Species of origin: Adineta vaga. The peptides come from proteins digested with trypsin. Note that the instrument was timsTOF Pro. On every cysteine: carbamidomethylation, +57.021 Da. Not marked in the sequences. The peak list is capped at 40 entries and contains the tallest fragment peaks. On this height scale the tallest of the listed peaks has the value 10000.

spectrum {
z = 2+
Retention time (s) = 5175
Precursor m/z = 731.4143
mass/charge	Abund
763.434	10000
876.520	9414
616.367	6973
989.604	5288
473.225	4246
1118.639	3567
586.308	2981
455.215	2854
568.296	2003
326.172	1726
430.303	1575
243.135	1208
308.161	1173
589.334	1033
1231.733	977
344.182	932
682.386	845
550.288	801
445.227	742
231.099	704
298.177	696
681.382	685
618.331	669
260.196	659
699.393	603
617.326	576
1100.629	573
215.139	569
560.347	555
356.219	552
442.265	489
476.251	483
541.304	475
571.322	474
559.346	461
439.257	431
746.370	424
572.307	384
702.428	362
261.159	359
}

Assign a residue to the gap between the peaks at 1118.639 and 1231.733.
The separation is 113.094, consistent with leucine or isoleucine (L/I) at residue mass 113.084.

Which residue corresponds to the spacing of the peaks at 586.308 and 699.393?
The two peaks differ by 113.085; this matches leucine or isoleucine (L/I), residue mass 113.084.

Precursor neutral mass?
The neutral mass is 1460.814 Da, from (m/z − 1.00728) × 2.

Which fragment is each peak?
215.139 [internal TI], 231.099 [b2+], 243.135 [internal IE], 260.196 [y2+], 261.159 [internal LF], 326.172 [b3-H2O+], 344.182 [b3+], 356.219 [internal IEI], 430.303 [y4+], 445.227 [a4+], 455.215 [b4-H2O+], 473.225 [b4+], 559.346 [y5+], 568.296 [b5-H2O+], 586.308 [b5+], 616.367 [y6+], 681.382 [b6-H2O+], 699.393 [b6+], 763.434 [y7+], 876.520 [y8+], 989.604 [y9+], 1100.629 [y10-H2O+], 1118.639 [y10+], 1231.733 [y11+]

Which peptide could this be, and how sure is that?
ETIEILFGEGLIK (confident, 99%)